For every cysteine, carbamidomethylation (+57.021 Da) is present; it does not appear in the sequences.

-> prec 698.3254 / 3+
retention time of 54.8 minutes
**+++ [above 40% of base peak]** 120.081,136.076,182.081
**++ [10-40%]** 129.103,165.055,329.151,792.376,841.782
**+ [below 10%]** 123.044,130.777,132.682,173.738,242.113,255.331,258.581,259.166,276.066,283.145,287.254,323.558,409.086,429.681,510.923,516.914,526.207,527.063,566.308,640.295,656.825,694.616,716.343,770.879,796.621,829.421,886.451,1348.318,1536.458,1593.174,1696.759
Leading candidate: DCLHKSESKQVTSTYFY, probability 0.90
Chemical formula: C92H137N23O31S | Monoisotopic mass: 2091.9572 Da | Intensity explained: 56% | Source protein: non-specific serine/threonine protein kinase (LOC113498080, A0A7E5VZN1) | Location: 321-337 | Precursor neutral mass: 2091.954 Da | Order not shown by the fragments: D1-C2, L3-H4, K5-V11, T12-Y15
Peak labels: {"y_1": 182.081, "y_2": 329.151, "b_2": 276.066, "b_4": 526.207, "b_11++": 656.825, "b_14-H2O++": 792.376, "Imm-F": 120.081, "Imm-Y": 136.076}

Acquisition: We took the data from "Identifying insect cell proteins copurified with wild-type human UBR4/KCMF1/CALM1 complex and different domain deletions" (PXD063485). Source species: Trichoplusia ni. Sample details: strain: High Five cells; material: purified recombinant human UBR4/KCMF1/CALM1 complex with copurified insect proteins; extract: HisTrap affinity and size-exclusion purification. The proteins had been digested by Asp-N. Acquired on Orbitrap Exploris 480 with HCD.